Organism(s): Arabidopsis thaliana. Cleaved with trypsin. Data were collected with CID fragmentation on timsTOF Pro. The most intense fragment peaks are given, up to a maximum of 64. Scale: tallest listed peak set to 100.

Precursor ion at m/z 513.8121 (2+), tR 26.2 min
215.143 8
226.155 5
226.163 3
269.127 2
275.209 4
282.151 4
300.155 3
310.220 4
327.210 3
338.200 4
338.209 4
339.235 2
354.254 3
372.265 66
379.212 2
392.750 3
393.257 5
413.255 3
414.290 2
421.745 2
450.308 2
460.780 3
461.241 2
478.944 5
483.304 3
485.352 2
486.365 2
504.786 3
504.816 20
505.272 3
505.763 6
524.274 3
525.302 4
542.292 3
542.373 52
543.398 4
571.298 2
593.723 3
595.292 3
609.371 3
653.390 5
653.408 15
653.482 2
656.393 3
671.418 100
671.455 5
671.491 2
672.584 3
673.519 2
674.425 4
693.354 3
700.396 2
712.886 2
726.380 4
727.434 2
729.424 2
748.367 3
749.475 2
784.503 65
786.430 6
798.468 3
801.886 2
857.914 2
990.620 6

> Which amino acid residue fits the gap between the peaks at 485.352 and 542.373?
A gap of 57.021 fits glycine (G), residue mass 57.021.

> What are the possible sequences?
1) ELIEGLPKK, secure

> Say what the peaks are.
a2: 215.143
y2: 275.209
y6-H2O++: 327.210
b3-H2O: 338.209
y3-H2O: 354.254
y3: 372.265
y7++: 392.750
y4: 485.352
parent-H2O++: 504.816
b5-H2O: 524.274
b5: 542.292
y5: 542.373
y6-H2O: 653.408
y6: 671.418
y7: 784.503

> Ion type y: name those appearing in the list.
y2, y3, y4, y5, y6 and y7.

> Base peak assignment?
For m/z 671.418, the assignment is y6: the last 6 residues (EGLPKK), charge 1+.